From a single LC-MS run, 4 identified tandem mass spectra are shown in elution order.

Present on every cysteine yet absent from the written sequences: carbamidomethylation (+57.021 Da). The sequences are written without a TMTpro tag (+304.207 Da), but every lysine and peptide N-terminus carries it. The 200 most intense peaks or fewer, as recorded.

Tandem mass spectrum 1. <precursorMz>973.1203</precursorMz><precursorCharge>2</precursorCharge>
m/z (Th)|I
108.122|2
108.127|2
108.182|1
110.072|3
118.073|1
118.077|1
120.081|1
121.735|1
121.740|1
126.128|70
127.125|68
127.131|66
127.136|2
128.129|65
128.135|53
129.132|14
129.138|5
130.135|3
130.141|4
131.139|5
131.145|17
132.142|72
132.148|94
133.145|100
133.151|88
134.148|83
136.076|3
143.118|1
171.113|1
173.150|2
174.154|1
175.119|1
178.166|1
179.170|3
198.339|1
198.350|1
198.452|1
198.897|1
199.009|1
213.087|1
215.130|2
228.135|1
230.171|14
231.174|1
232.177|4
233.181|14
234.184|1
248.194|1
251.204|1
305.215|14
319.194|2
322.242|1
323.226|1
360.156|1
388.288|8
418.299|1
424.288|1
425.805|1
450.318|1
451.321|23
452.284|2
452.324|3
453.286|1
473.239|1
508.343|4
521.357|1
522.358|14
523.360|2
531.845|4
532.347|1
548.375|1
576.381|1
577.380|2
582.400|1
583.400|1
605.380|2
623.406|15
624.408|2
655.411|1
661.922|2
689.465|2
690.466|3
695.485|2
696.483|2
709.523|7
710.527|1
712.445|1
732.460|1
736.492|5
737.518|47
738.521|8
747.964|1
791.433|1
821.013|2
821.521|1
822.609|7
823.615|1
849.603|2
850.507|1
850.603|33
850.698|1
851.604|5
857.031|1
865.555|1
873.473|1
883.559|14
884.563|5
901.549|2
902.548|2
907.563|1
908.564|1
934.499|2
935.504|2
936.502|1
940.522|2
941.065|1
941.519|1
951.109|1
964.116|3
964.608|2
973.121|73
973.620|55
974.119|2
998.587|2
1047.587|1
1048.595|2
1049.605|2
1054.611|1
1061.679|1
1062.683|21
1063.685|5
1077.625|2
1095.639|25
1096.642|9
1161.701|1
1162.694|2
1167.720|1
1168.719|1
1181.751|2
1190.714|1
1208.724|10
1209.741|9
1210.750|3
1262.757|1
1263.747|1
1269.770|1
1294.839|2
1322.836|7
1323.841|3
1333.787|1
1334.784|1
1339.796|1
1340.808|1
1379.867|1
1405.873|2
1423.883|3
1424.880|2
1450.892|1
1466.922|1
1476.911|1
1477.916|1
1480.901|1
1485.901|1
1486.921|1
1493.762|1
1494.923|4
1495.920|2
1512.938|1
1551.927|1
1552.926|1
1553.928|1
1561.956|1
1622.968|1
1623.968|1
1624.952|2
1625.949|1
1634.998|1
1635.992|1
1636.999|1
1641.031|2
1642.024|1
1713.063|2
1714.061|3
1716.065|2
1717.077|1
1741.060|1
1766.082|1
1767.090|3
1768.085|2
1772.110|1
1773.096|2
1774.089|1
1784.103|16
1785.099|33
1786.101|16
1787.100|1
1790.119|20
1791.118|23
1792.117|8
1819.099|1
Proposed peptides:
#1 KLPDFLTAK	99%
Intensity explained: 80%
What each peak is: 133.145 (reporter ion), 132.148 (reporter ion), 133.151 (reporter ion), 134.148 (reporter ion), 973.121 (precursor^2), 132.142 (reporter ion), 126.128 (reporter ion), 127.125 (reporter ion), 127.131 (reporter ion), 128.129 (reporter ion), 973.620 (precursor^2 iso1), 128.135 (reporter ion), 737.518 (b1), 850.603 (b2), 1095.639 (y7), 451.321 (y1), 1062.683 (b4), 131.145 (reporter ion), 623.406 (y3), 305.215 (intact tag), 522.358 (y2), 129.132 (reporter ion), 883.559 (y5), 1208.724 (y8), 1096.642 (y7 iso1), 738.521 (b1 iso1), 1322.836 (b6), 709.523 (a1), 822.609 (a2), 1063.685 (b4 iso1), 131.139 (reporter ion), 851.604 (b2 iso1), 129.138 (reporter ion), 736.492 (y4), 884.563 (y5 iso1), 1494.923 (b8), 130.141 (reporter ion), 531.845 (b4^2), 452.324 (y1 iso1), 1423.883 (b7), 1323.841 (b6 iso1), 964.116 (precursor-18^2), 130.135 (reporter ion), 605.380 (b5^2), 1405.873 (b7-18), 1495.920 (b8 iso1), 523.360 (y2 iso1), 974.119 (precursor^2 iso2), 998.587 (y6), 624.408 (y3 iso1), 1424.880 (b7 iso1), 661.922 (b6^2), 127.136 (reporter ion), 1077.625 (y7-18), 1294.839 (a6), 1476.911 (b8-18), 823.615 (a2 iso1), 712.445 (b7^2), 1466.922 (a8), 1190.714 (y8-18), 360.156 (int(PDF)), 532.347 (b4^2 iso1), 747.964 (b8^2), 710.527 (a1 iso1), 473.239 (int(LPDF)), 120.081 (imm F), 1477.916 (b8-18 iso1), 213.087 (int(PD)), 865.555 (y5-18)

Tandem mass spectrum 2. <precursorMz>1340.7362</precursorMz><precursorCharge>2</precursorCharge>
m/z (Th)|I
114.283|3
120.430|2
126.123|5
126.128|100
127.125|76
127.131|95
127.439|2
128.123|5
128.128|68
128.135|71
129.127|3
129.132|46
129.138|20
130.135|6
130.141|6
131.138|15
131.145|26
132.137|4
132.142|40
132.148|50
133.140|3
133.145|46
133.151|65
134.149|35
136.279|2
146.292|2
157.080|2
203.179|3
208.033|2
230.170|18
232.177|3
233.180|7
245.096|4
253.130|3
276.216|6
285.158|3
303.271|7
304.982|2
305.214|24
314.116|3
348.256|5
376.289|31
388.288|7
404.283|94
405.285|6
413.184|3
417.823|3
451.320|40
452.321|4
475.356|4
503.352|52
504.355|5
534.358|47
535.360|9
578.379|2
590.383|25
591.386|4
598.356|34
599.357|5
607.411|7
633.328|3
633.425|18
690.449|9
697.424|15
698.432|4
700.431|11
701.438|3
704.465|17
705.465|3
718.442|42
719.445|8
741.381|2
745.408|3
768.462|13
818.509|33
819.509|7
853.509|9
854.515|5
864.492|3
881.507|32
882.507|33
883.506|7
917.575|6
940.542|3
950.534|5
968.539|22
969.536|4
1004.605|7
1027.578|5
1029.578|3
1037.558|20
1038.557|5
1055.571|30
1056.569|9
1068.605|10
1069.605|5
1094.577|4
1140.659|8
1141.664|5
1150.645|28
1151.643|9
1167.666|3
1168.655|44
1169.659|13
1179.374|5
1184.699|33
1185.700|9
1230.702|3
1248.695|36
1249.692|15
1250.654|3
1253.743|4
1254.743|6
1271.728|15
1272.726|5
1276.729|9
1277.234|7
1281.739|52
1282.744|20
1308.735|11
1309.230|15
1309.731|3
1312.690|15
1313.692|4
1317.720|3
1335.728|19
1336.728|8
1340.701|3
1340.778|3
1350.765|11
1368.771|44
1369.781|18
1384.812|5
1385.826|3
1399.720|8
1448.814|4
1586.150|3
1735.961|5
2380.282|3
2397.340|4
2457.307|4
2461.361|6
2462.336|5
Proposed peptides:
#1 VVSQYSSLLSPM(ox)SVNAVM(ox)K	99%
Intensity explained: 89%
What each peak is: 126.128 (reporter ion), 127.131 (reporter ion), 404.283 (b1), 127.125 (reporter ion), 128.135 (reporter ion), 128.128 (reporter ion), 133.151 (reporter ion), 1281.739 (b9), 503.352 (b2), 132.148 (reporter ion), 534.358 (y2-64), 133.145 (reporter ion), 129.132 (reporter ion), 1368.771 (b10), 1168.655 (b8), 718.442 (b4), 132.142 (reporter ion), 451.320 (y1), 1248.695 (y9-64), 134.149 (reporter ion), 598.356 (y2), 882.507 (y5), 818.509 (y5-64), 881.507 (b5), 376.289 (a1), 1055.571 (b7), 1150.645 (b8-18), 131.145 (reporter ion), 590.383 (b3), 305.214 (intact tag), 968.539 (b6), 1282.744 (b9 iso1), 129.138 (reporter ion), 1037.558 (b7-18), 1335.728 (y10-64), 633.425 (y3-64), 1369.781 (b10 iso1), 704.465 (y4-64), 131.138 (reporter ion), 1312.690 (y9), 1309.230 (precursor-64^2 iso1), 697.424 (y3), 1249.692 (y9-64 iso1), 768.462 (y4), 1169.659 (b8 iso1), 1350.765 (b10-18), 700.431 (b4-18), 1308.735 (precursor-64^2), 1068.605 (y7), 690.449 (a4), 853.509 (a5), 1151.643 (y8-64), 1056.569 (b7 iso1), 535.360 (y2-64 iso1), 719.445 (b4 iso1), 1140.659 (a8), 1336.728 (y10-64 iso1), 1399.720 (y10), 1004.605 (y7-64), 819.509 (y5-64 iso1), 883.506 (y5 iso1), 917.575 (y6-64), 130.141 (reporter ion), 1254.743 (a9 iso1), 405.285 (b1 iso1), 130.135 (reporter ion), 504.355 (b2 iso1), 854.515 (a5 iso1), 128.123 (reporter ion), 126.123 (reporter ion), 1038.557 (b7-18 iso1), 1141.664 (a8 iso1), 950.534 (b6-18), 1735.961 (y14-64), 599.357 (y2 iso1), 1069.605 (y7 iso1), 1027.578 (a7), 969.536 (b6 iso1), 475.356 (a2), 1253.743 (a9), 132.137 (reporter ion), 452.321 (y1 iso1), 591.386 (b3 iso1), 1448.814 (y11-64), 1313.692 (y9 iso1), 698.432 (y3 iso1), 245.096 (int(PM(ox))), 1309.731 (precursor-64^2 iso2), 940.542 (a6), 285.158 (int(VNA)), 129.127 (reporter ion), 705.465 (y4-64 iso1), 701.438 (b4-18 iso1), 133.140 (reporter ion), 1340.778 (a10)

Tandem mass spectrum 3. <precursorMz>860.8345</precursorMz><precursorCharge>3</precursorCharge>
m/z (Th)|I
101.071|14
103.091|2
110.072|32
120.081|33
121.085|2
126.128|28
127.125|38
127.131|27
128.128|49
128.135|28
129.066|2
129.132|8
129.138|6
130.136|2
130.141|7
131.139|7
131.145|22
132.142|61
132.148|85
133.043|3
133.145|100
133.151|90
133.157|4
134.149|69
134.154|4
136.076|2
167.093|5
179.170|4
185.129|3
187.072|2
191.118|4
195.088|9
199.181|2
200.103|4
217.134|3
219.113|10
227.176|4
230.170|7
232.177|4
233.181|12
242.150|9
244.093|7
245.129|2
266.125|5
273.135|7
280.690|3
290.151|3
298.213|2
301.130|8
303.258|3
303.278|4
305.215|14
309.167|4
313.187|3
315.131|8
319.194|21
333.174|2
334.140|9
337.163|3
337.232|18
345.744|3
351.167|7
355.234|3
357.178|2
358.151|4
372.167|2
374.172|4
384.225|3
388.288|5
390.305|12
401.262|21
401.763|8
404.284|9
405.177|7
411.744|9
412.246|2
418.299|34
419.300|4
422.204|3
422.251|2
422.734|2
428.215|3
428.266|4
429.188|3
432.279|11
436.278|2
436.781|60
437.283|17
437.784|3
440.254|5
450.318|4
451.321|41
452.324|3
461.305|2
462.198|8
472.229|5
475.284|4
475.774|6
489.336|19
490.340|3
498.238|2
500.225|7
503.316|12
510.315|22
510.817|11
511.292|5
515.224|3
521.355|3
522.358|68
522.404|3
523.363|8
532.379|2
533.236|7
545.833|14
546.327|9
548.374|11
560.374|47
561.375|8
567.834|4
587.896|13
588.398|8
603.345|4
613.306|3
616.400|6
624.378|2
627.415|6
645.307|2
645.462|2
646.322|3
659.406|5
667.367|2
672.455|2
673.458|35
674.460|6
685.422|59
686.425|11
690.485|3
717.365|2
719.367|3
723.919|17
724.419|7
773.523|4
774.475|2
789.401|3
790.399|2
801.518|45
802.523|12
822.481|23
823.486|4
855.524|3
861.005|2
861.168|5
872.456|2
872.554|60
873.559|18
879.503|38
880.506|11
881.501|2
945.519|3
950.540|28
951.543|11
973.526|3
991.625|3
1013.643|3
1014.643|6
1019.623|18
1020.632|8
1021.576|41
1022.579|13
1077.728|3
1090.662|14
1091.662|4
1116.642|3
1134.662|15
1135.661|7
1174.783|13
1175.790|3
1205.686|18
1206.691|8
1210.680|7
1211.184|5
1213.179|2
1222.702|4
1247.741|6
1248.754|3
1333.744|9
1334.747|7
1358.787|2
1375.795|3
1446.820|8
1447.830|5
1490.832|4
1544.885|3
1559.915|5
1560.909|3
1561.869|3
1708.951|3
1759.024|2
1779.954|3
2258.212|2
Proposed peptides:
#1 IAALQAFADQLIAAGHYAK	99%
Intensity explained: 77%
What each peak is: 133.145 (reporter ion), 133.151 (reporter ion), 132.148 (reporter ion), 134.149 (reporter ion), 522.358 (y2), 132.142 (reporter ion), 872.554 (b6), 685.422 (y3), 128.128 (reporter ion), 560.374 (b3), 801.518 (b5), 451.321 (y1), 1021.576 (y7), 127.125 (reporter ion), 879.503 (y5), 673.458 (b4), 418.299 (b1), 120.081 (imm F), 110.072 (imm H), 126.128 (reporter ion), 128.135 (reporter ion), 950.540 (y6), 127.131 (reporter ion), 822.481 (y4), 131.145 (reporter ion), 489.336 (b2), 1019.623 (b7), 873.559 (b6 iso1), 1205.686 (b9), 1134.662 (y8), 305.215 (intact tag), 101.071 (imm Q), 1090.662 (b8), 1022.579 (y7 iso1), 802.523 (b5 iso1), 390.305 (a1), 686.425 (y3 iso1), 880.506 (y5 iso1), 951.543 (y6 iso1), 219.113 (int(AF)), 242.150 (int(LQ)), 334.140 (int(FAD)), 195.088 (int(GH)), 1333.744 (b10), 411.744 (y4^2), 1020.632 (b7 iso1), 561.375 (b3 iso1), 315.131 (int(ADQ)), 301.130 (int(HY)), 1446.820 (b11), 1206.691 (b9 iso1), 523.363 (y2 iso1), 462.198 (int(FADQ)), 129.132 (reporter ion), 130.141 (reporter ion), 405.177 (int(AFAD)), 131.139 (reporter ion), 273.135 (int(HY-28)), 244.093 (int(DQ)), 1334.747 (b10 iso1), 1135.661 (y8 iso1), 129.138 (reporter ion), 674.460 (b4 iso1), 475.774 (y6^2), 1247.741 (y9), 1447.830 (b11 iso1), 266.125 (int(AGH)), 511.292 (y7^2), 1559.915 (b12), 440.254 (y5^2), 167.093 (int(GH-28)), 823.486 (y4 iso1), 191.118 (int(AF-28)), 200.103 (int(QA)), 1091.662 (b8 iso1), 358.151 (int(GHY)), 419.300 (b1 iso1), 227.176 (int(LI)), 134.154 (reporter ion), 773.523 (a5), 1490.832 (y11), 567.834 (y8^2), 133.157 (reporter ion), 428.215 (int(ADQL)), 290.151 (int(AFA)), 1561.869 (y12), 945.519 (y15-18^2), 1248.754 (y9 iso1), 991.625 (a7), 1708.951 (y13), 185.129 (int(AL)), 384.225 (int(AALQ)), 855.524 (b6-17), 452.324 (y1 iso1), 1375.795 (y10), 337.163 (int(AAGH)), 355.234 (int(QLI)), 1560.909 (b12 iso1), 429.188 (int(AGHY)), 313.187 (int(ALQ)), 490.340 (b2 iso1), 532.379 (a3), 136.076 (imm Y), 298.213 (int(LIA)), 412.246 (y4^2 iso1), 357.178 (int(DQL)), 187.072 (int(AD)), 645.462 (a4), 121.085 (imm F iso1), 130.136 (reporter ion), 129.066 (int(AG)), 199.181 (int(LI-28)), 372.167 (int(HYA)), 1358.787 (y10-17), 1759.024 (b15), 624.378 (y9^2)

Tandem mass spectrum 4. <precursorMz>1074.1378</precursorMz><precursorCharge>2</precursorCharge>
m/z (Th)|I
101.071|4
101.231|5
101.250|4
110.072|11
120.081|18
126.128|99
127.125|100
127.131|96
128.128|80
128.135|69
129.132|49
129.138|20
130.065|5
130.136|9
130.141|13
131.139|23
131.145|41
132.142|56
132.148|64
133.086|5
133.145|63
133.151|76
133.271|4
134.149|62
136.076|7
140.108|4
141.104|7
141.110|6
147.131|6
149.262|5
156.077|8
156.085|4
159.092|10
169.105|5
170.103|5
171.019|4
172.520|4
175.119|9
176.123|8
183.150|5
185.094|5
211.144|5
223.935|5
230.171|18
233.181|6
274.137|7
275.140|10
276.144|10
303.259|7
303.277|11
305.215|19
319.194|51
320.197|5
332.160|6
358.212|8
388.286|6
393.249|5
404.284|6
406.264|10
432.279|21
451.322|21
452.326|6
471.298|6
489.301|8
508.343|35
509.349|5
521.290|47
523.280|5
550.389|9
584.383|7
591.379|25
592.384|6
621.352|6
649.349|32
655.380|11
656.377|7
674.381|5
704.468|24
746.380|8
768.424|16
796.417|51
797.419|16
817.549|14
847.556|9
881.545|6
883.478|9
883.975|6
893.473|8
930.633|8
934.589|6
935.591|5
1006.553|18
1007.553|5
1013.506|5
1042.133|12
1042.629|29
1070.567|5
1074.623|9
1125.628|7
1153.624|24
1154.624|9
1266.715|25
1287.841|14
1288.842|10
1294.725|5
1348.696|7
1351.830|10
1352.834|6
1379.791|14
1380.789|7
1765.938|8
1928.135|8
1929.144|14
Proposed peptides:
#1 TDQFPLFLIIM(ox)GK	90%
Intensity explained: 77%
What each peak is: 127.125 (reporter ion), 126.128 (reporter ion), 127.131 (reporter ion), 128.128 (reporter ion), 133.151 (reporter ion), 128.135 (reporter ion), 132.148 (reporter ion), 133.145 (reporter ion), 134.149 (reporter ion), 132.142 (reporter ion), 796.417 (b4), 129.132 (reporter ion), 521.290 (b2), 131.145 (reporter ion), 508.343 (y2), 649.349 (b3), 1042.629 (precursor-64^2 iso1), 591.379 (y3-64), 1266.715 (b8), 1153.624 (b7), 704.468 (y4-64), 131.139 (reporter ion), 451.322 (y1), 129.138 (reporter ion), 305.215 (intact tag), 120.081 (imm F), 1006.553 (b6), 768.424 (a4), 797.419 (b4 iso1), 1287.841 (y9-64), 817.549 (y5-64), 1379.791 (b9), 130.141 (reporter ion), 1042.133 (precursor-64^2), 655.380 (y3), 406.264 (b1), 1351.830 (y9), 1288.842 (y9-64 iso1), 130.136 (reporter ion), 1154.624 (b7 iso1), 358.212 (int(FPL)), 893.473 (b5), 930.633 (y6-64), 489.301 (y6-17^2), 1125.628 (a7), 584.383 (int(PLFLI)), 1380.789 (b9 iso1), 621.352 (a3), 1352.834 (y9 iso1), 452.326 (y1 iso1), 471.298 (int(PLFL)), 592.384 (y3-64 iso1), 881.545 (y5), 1007.553 (b6 iso1), 509.349 (y2 iso1), 101.071 (imm Q)

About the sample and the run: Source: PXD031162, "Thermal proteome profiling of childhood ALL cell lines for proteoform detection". The biological material was derived from Homo sapiens. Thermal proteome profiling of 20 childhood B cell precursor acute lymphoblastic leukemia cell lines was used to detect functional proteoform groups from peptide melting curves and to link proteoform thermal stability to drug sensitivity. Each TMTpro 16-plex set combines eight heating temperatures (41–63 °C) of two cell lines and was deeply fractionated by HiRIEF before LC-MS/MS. Cells heated 3 min at 8 temperatures (41–63 °C), freeze-thaw lysis, soluble fraction digested with Lys-C/trypsin, TMTpro 16-plex labeled (two cell lines per set), HiRIEF fractionation (pI 3-10), nanoLC C18 on Q Exactive HF, DDA top5 HCD. Recorded for this sample: material: cells; health: childhood B cell precursor acute lymphoblastic leukemia; extract: soluble protein after heat treatment; fraction: 55. Protein digestion was performed with trypsin. Mass spectrometer: Q Exactive HF. Fragmentation method: HCD.